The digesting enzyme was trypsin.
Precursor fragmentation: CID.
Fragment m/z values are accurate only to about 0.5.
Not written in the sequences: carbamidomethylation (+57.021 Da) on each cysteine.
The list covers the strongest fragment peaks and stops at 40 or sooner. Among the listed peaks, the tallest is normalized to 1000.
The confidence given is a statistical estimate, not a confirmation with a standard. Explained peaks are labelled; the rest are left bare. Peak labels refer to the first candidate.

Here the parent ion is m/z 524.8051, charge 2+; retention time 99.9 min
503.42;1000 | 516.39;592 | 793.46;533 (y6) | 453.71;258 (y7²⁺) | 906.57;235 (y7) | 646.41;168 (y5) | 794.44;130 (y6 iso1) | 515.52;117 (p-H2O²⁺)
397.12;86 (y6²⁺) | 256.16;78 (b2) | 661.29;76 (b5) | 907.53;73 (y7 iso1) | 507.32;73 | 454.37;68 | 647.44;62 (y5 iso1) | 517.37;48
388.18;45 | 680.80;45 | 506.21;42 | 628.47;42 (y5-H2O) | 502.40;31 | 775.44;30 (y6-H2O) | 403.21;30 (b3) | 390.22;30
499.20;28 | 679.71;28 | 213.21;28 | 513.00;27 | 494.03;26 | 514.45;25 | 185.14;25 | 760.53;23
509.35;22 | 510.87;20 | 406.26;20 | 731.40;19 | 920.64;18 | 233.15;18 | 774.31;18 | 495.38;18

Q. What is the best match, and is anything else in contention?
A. [Carbamyl]-VLFEELKK [fairly confident, 85%] or other [doubtful, 15%]

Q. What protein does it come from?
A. D-alanine--D-alanyl carrier protein ligase (dltA, P39581), residues 225 to 232.

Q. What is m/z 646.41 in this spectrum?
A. mz=646.41; ion=y5; description=the last 5 residues (EELKK), charge 1+

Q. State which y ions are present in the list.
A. y5, y6 and y7.

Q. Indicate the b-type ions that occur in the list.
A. b2, b3 and b5.